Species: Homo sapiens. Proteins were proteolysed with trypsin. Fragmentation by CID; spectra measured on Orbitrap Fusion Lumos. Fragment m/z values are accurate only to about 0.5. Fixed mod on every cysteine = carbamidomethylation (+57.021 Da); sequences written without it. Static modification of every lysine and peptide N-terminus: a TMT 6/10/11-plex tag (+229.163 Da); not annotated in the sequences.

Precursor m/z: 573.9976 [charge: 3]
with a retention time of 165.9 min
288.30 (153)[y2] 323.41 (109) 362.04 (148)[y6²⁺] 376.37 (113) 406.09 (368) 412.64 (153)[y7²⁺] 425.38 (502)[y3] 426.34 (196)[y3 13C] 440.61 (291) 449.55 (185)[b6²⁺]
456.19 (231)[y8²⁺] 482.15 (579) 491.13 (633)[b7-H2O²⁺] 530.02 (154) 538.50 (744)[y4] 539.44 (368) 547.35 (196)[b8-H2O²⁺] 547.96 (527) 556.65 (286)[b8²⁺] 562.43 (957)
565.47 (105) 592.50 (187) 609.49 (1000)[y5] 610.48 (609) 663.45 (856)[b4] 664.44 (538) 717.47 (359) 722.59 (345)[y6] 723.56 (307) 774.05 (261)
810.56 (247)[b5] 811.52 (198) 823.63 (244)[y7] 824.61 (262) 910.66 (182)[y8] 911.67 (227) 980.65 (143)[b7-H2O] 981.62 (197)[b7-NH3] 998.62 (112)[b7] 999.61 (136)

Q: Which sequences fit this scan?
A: {"AFSQFSTLALHLR": 0.99}

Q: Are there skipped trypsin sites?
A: Missed sites: 0.

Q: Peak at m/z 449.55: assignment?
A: That's b6²⁺ at m/z 449.55, in other words the first 6 residues (AFSQFS), charge 2+.

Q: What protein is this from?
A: Zinc finger protein OZF (ZNF146, Q15072), residues 248 to 260.